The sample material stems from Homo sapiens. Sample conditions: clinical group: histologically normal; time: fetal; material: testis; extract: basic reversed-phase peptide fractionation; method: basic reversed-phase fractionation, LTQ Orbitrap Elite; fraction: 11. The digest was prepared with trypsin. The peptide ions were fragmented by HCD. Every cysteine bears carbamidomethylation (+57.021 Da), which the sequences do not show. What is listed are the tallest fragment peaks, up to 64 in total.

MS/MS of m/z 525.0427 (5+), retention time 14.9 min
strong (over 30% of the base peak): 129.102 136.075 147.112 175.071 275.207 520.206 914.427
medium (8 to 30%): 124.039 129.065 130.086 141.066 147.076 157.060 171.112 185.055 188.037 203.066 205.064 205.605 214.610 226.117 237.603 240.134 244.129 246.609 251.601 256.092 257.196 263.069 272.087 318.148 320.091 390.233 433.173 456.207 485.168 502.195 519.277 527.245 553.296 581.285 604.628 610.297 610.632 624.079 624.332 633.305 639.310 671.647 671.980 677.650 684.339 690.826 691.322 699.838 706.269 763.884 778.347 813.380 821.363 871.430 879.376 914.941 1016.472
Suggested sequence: LGM(+15.99)DSADSSSQKQNNKTEMYDKK [99%]
Formula: C105H173N31O43S2
Theoretical neutral mass: 2620.1745 Da
Intensity explained: 71%
Backbone bonds with an ion: 17 of 22
Measured neutral mass: 2620.177 Da
Order taken from the database: L1-G2, S10-Q11, Q13-K16
Annotation: 129.10 = y1-H2O, 275.21 = y2, 914.43 = y7, 520.21 = b5, 175.07 = int SS, 147.11 = y1, 136.08 = immonium Y, 639.31 = y16^3+, 502.20 = b5-H2O, 553.30 = y4, 684.34 = y5, 610.63 = y15^3+ isotope, 203.07 = int DS, 147.08 = int SS-CO, 130.09 = y1-NH3, 813.38 = y6, 581.29 = y14^3+, 205.06 = int GM(+15.99), 871.43 = y14^2+, 320.09 = int GM(+15.99)D, 677.65 = y17^3+, 257.20 = y2-H2O, 763.88 = y12^2+, 390.23 = y3, 610.30 = y15^3+, 157.06 = int SS-H2O, 456.21 = b5-CH4SO, 263.07 = int M(+15.99)D, 318.15 = b3, 171.11 = b2, 699.84 = y11^2+, 433.17 = b4, 706.27 = b7, 185.06 = int DS-H2O, 527.25 = b6-CH4SO, 691.32 = y11-NH3^2+, 914.94 = y15^2+, 244.13 = int DK, 690.83 = y11-H2O^2+